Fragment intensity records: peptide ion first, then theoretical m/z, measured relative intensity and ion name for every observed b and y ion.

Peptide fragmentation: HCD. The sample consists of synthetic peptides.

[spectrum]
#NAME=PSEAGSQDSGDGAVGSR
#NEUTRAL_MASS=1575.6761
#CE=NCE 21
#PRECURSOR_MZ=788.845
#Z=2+
m/z (Th),rel. int. %,Ion
175.119,17,y1
314.135,29,b3
319.172,81,y3
385.172,38,b4
418.241,19,y4
529.225,22,b6
546.299,100,y6
657.284,27,b7
661.326,24,y7
696.803,40,y15(2+)
718.348,34,y8
740.319,24,y16(2+)
772.311,65,b8
805.380,71,y9
920.407,60,y10
1031.391,80,b11
1048.465,28,y11
1192.519,51,y13
1258.518,38,b14
1263.556,32,y14

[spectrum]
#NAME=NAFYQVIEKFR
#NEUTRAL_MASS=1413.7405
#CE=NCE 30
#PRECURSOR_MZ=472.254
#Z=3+
m/z (Th),rel. int. %,Ion
175.119,17,y1
186.087,32,b2
225.645,2,y3(2+)
322.187,13,y2
333.156,12,b3
346.708,5,y5(2+)
396.242,14,y6(2+)
450.282,29,y3
460.272,31,y7(2+)
541.803,100,y8(2+)
579.325,65,y4
615.338,52,y9(2+)
650.856,14,y10(2+)
692.409,75,y5
791.477,86,y6
919.536,40,y7
1082.599,7,y8

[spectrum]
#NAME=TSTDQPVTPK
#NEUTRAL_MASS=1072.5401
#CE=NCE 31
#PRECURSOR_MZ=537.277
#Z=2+
m/z (Th),rel. int. %,Ion
147.113,13,y1
189.087,68,b2
244.166,76,y2
345.213,38,y3
405.162,7,b4
443.237,12,y8(2+)
533.220,7,b5
541.334,100,y5
669.393,25,y6
729.341,6,b7
784.420,40,y7
830.389,5,b8
885.468,80,y8
927.442,6,b9
972.500,13,y9

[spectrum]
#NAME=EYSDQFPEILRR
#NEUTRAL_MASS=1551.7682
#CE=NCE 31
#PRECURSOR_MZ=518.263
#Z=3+
m/z (Th),rel. int. %,Ion
175.119,9,y1
279.198,4,y4(2+)
293.113,3,b2
343.719,2,y5(2+)
392.245,52,y6(2+)
465.780,52,y7(2+)
529.809,50,y8(2+)
557.388,2,y4
587.322,36,y9(2+)
630.838,100,y10(2+)
686.431,1,y5
712.370,7,y11(2+)
783.484,3,y6

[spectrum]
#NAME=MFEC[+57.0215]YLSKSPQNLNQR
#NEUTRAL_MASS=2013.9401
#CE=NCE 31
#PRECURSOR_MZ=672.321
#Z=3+
m/z (Th),rel. int. %,Ion
175.119,6,y1
279.116,35,b2
408.159,18,b3
417.220,12,y3
435.233,28,y7(2+)
478.749,4,y8(2+)
530.305,6,y4
542.797,15,y9(2+)
568.189,3,b4
586.313,36,y10(2+)
642.855,21,y11(2+)
644.347,34,y5
724.386,29,y12(2+)
772.406,5,y6
804.402,44,y13(2+)
868.923,41,y14(2+)
869.459,100,y7
942.457,32,y15(2+)
956.491,61,y8
1084.586,20,y9
1146.496,5,b9
1171.618,26,y10
1284.702,4,y11

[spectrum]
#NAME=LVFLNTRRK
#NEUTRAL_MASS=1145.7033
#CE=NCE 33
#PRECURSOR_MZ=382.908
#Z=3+
m/z (Th),rel. int. %,Ion
147.113,6,y1
213.160,7,b2
303.214,3,y2
337.706,4,y5(2+)
394.248,9,y6(2+)
467.783,100,y7(2+)
517.317,52,y8(2+)
674.406,2,y5
787.490,2,y6

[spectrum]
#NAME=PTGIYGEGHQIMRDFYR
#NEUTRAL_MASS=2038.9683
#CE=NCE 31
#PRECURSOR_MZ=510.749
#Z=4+
m/z (Th),rel. int. %,Ion
175.119,7,y1
199.108,10,b2
256.129,5,b3
369.213,6,b4
422.545,9,y9(3+)
441.552,8,y10(3+)
444.213,3,y6(2+)
485.251,11,y3
500.755,8,y7(2+)
503.574,10,y12(3+)
532.277,1,b5
557.928,34,y13(3+)
564.785,23,y8(2+)
589.298,2,b6
595.623,6,y14(3+)
600.278,1,y4
614.630,6,y15(3+)
633.314,11,y9(2+)
648.312,7,y16(3+)
661.825,38,y10(2+)
718.341,2,b7
726.346,12,y11(2+)
754.857,85,y12(2+)
836.388,100,y13(2+)
892.930,6,y14(2+)
921.441,5,y15(2+)

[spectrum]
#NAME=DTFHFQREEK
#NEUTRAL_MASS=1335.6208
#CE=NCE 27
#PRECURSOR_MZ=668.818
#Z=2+
m/z (Th),rel. int. %,Ion
147.113,19,y1
217.082,10,b2
276.155,24,y2
405.198,6,y3
487.246,87,y7(2+)
501.209,35,b4
531.244,6,b8(2+)
560.780,62,y8(2+)
595.765,67,b9(2+)
611.304,100,y9(2+)
648.278,17,b5
689.358,38,y5
776.336,12,b6
836.426,80,y6
932.437,7,b7
973.485,30,y7
1061.480,24,b8
1120.553,5,y8
1190.522,17,b9

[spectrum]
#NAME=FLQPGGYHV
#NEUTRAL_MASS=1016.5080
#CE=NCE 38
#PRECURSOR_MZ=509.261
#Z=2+
m/z (Th),rel. int. %,Ion
118.086,2,y1
238.119,3,y4(2+)
255.145,100,y2
261.160,22,b2
266.629,1,y5(2+)
315.156,7,y6(2+)
389.218,4,b3
418.208,10,y3
475.230,9,y4
532.251,33,y5
629.304,66,y6
757.363,1,y7